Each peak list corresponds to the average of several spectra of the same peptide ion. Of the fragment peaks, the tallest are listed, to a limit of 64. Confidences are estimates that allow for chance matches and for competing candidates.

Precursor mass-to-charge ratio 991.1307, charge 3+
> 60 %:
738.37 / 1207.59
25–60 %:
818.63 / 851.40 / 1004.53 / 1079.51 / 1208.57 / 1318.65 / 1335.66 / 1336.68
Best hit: DNDGHGTHTSSTAAGGAVQGADLLGYAAGTAK
Estimated confidence: low
Other possibilities: n/a
Explained peaks:
y8: 738.37
y9 +L: 851.40
y11 +DL: 1079.51
y13 +GA: 1207.59
y14 +Q: 1335.66
b22²⁺: 1004.53
b18²⁺ or b26³⁺: 818.63
y13 13C: 1208.57
y14 13C: 1336.68

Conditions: The origin of the sample is Zea mays. Method used for fragmentation: HCD. Fragment tolerance: 0.5 m/z.